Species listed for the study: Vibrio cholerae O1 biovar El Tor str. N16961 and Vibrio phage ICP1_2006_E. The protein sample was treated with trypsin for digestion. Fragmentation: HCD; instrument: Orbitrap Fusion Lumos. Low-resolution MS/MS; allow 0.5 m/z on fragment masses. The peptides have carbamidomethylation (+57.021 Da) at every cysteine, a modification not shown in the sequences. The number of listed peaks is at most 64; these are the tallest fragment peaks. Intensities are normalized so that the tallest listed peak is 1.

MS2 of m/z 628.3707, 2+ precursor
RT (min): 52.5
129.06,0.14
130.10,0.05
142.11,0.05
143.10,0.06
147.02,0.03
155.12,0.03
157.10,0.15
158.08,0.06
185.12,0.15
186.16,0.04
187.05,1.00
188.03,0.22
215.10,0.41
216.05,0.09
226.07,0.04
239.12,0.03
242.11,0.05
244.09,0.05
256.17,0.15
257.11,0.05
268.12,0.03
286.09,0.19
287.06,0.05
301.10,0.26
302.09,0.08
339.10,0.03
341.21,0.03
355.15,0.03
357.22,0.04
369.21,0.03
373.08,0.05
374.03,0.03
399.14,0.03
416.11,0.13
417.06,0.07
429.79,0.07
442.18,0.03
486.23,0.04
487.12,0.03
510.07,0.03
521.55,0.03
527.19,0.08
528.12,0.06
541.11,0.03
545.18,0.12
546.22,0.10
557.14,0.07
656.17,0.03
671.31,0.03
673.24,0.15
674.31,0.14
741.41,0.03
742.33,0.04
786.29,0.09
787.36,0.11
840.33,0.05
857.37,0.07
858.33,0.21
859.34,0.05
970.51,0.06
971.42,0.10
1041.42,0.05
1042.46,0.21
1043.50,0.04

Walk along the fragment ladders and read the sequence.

The precursor is at m/z 628.3707, its charge is 2+, and its neutral mass is 1254.727 Da.

y-ion series, C-terminus onward, starting at 19.018 (water plus a proton):
y1 147.02: +128.00 = K/Q
y2 244.09: +97.07 = P
y3 301.10: +57.01 = G
y4 416.11: +115.01 = D
y5 545.18: +129.07 = E
y6 673.24: +128.06 = K/Q
y7 786.29: +113.05 = L/I
y8 857.37: +71.08 = A
y9 970.51: +113.14 = L/I
y10 1041.42: +70.91 = A
Intact peptide (MH+) less the final y ion: 214.31 = maybe D + V, or L/I + T; order not shown

Take a proton (1.007) as the start and read the b series from the N-terminus:
b2 215.10: +214.09 = maybe D + V, or L/I + T; order not shown
b3 286.09: +70.99 = A

Sequence with mass gaps: [214.09 Da]ALAL(K/Q)EDGP(K/Q). Read L as L or I.

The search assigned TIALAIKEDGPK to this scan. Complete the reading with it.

214.09: TI, 214.132 by calculation
The whole peptide comes to 1254.718 Da, against 1254.727 measured.

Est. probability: 0.99
Explained peaks: a2 = 187.05 | b2 = 215.10 | y3 = 301.10 | b3 = 286.09 | y6 = 673.24 | y1-H2O = 129.06 | y4 = 416.11 | y5 = 545.18 | y7 = 786.29 | y5-H2O = 527.19 | y8 = 857.37 | y9 = 970.51 | y10 = 1041.42 | y2 = 244.09 | y2-H2O = 226.07 | a5 = 442.18 | b3-H2O = 268.12 | y1 = 147.02 | y6-NH3 = 656.17